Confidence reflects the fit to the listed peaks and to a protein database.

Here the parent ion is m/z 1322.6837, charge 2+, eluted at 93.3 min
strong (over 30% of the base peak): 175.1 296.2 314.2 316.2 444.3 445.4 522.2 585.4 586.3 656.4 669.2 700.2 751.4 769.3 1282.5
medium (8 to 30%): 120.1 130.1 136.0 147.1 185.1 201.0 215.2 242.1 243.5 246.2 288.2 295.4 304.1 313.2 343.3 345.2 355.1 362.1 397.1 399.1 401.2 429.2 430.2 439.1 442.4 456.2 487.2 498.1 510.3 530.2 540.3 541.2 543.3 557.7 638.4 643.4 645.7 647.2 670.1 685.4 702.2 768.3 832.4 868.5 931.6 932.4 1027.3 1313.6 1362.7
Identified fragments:
y1 147.1
y3 362.1
y4 522.2
y5 669.2
y6 768.3
y11 1282.5
b2 201.0
b3 314.2
b6 656.4
b7 769.3
b12 1362.7
y1-NH3 130.1
y3-NH3 345.2
b3-H2O 296.2
b6-H2O 638.4
b7-H2O 751.4
precursor-H2O++ 1313.6
imm F 120.1
y5 M+1 670.1
Ranking:
1. ISLLQTLLSQHQPASC[+57.0215]VVFC[+57.0215]NTK | 99%
Modifications: carbamidomethylation on C16 and carbamidomethylation on C20; Calculated monoisotopic mass: 2643.3513 Da; Bond coverage: 10 of 22; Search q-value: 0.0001; Order not shown by the fragments: I1-S2, L4-T6, L8-Q12, P13-V17, N21-T22

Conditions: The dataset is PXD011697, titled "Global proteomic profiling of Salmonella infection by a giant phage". Sample origin: Salmonella phage SPN3US. Experimental condition: material: cells; medium: M9CA medium with glucose. The digesting enzyme was trypsin. These spectra were measured on Orbitrap Fusion Lumos. The fragment scans are low resolution (about ±0.5 m/z).